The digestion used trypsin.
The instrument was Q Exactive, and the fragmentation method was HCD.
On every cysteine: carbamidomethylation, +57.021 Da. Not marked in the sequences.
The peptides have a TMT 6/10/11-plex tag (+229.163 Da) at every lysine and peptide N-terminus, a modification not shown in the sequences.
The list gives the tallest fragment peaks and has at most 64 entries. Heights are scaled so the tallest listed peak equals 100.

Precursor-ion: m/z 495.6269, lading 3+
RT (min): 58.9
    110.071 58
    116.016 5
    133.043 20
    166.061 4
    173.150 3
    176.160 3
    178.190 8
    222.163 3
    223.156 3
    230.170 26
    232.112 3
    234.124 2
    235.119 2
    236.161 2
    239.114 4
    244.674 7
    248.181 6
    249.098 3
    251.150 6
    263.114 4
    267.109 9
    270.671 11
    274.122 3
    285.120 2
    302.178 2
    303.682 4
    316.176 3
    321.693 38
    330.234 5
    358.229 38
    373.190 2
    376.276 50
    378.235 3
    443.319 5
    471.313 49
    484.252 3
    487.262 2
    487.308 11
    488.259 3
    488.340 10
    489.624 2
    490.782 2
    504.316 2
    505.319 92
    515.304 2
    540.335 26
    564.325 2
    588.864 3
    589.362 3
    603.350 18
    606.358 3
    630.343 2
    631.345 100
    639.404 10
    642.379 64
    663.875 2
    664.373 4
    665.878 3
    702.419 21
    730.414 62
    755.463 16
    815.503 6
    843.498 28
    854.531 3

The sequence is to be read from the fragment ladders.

The precursor ion at m/z 495.6269 carries charge 3+, so its neutral mass is 1483.859 Da.

Beginning at water plus a proton (19.018), read the y ions from the C-terminus:
y1 376.276: +357.258 = K(+229.16)
y2 505.319: +129.043 = E
y3 642.379: +137.060 = H
y4 755.463: +113.084 = L/I
y5 854.531: +99.068 = V
Intact peptide (MH+) less the final y ion: 630.34 = a gap of unknown composition

Reading the b ions from the N-terminus, with a proton (1.007) as the start:
b1 358.229: +357.222 = Q with the terminal +229.16
b2 471.313: +113.084 = L/I
b3 631.345: +160.032 = C(+57.02)
b4 730.414: +99.069 = V
b5 843.498: +113.084 = L/I
Last b ion to MH+ minus water: 623.36 = a gap of unknown composition

The matched sequence, QLCVLHEK, has a theoretical mass of 1483.859 Da. Telling L from I takes more than these masses.

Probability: 0.99
Fragment assignments: b3 at 631.345, y2 at 505.319, y3 at 642.379, b4 at 730.414, Imm-H at 110.071, y1 at 376.276, b2 at 471.313, y3 2+ at 321.693, b1 at 358.229, b5 at 843.498, cleaved tag at 230.170, a4 at 702.419, Imm-C(cam) at 133.043, a3 at 603.350, y4 at 755.463, y2-H2O at 487.308, int HE at 267.109, int LH at 251.150, a5 at 815.503, a2 at 443.319, a1 at 330.234, int HE-CO at 239.114, y5 at 854.531, int LH-CO at 223.156, int HE-H2O at 249.098, int LC at 274.122, y4 2+ at 378.235, p-H2O 3+ at 489.624, b6 2+ at 490.782, y7 2+ at 564.325, int LCV at 373.190